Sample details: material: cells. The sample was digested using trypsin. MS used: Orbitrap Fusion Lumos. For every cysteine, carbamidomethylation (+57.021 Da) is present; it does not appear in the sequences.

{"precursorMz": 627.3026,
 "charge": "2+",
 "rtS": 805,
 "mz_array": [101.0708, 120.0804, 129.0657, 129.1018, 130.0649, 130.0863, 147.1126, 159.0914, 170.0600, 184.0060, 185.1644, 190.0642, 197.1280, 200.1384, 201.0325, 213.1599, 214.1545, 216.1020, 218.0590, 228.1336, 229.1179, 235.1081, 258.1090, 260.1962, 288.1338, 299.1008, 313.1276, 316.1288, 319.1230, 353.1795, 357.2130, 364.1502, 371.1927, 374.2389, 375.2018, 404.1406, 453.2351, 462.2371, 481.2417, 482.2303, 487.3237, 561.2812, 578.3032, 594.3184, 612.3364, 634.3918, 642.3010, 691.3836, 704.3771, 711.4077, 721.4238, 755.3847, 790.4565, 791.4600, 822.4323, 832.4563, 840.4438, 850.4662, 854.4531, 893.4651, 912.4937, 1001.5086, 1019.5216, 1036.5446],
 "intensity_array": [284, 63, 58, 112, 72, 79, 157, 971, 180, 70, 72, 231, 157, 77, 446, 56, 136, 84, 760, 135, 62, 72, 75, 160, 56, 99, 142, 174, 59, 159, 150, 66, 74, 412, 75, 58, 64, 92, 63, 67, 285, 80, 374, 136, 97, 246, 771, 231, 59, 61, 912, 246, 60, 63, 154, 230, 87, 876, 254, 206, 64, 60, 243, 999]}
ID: GCWESFLNLK (prob. 99%)
Mods: only the fixed ones; Precursor mass error: -0.3 ppm; Explained intensity: 58%; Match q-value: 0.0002; Observed mass: 1252.591 Da
Interpreted peaks:
120.0804  imm F
129.1018  y1-H2O
130.0863  y1-NH3
147.1126  y1
159.0914  imm W
190.0642  a2
200.1384  internal LN-CO
218.0590  b2
228.1336  internal LN
235.1081  internal SF
260.1962  y2
288.1338  internal WE-CO
316.1288  internal WE
357.2130  y3-NH3
364.1502  internal ESF
374.2389  y3
375.2018  internal FLN
404.1406  b3
462.2371  internal SFLN
487.3237  y4
634.3918  y5
721.4238  y6
832.4563  y7-H2O
850.4662  y7
1019.5216  y8-NH3
1036.5446  y8